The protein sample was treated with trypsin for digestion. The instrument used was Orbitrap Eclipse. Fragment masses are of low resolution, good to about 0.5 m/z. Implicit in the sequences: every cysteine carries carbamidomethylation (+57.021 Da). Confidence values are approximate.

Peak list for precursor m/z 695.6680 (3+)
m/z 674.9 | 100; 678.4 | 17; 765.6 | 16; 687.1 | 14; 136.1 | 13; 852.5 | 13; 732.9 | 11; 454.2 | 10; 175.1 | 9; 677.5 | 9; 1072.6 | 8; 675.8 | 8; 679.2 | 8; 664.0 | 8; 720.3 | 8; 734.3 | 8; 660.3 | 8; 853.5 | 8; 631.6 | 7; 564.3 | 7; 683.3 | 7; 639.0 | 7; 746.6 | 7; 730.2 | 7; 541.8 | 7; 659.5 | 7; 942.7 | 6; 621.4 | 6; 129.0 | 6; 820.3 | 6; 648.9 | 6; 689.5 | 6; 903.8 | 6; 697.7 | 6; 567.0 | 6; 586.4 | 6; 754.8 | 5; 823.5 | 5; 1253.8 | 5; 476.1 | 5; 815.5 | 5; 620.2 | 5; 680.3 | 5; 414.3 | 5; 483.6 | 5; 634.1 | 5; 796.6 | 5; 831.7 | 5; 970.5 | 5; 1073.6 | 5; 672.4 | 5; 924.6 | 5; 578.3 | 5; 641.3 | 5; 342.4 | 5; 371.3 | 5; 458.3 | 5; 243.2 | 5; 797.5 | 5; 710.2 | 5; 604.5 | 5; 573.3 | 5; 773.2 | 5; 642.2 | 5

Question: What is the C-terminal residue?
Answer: Arginine (R).

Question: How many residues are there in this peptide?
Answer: Its length is 22 residues.

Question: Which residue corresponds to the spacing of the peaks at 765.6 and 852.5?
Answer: Peak-to-peak difference 86.9; matches serine (S), residue mass 87.0.

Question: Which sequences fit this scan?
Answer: TASPGTAPATSAGYSSGYSPVR, 0.99

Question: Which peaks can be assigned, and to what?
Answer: imm(Y) at 136.1, y1 at 175.1, y3 at 371.3, b5 at 414.3, y4 at 458.3, b7 at 586.4, y5 at 621.4, y6 at 678.4, y6 iso1 at 679.2, b17^2 at 732.9, y7 at 765.6, y8 at 852.5, y8 iso1 at 853.5, y10 at 1072.6, y10 iso1 at 1073.6

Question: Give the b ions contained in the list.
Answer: b5, b7 and b17.

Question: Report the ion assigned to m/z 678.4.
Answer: For m/z 678.4, the assignment is y6: the last 6 residues (GYSPVR), charge 1+.

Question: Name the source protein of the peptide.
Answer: RNA recognition motif-containing protein (TGME49_265530, A0A125YR63), residues 453 to 474.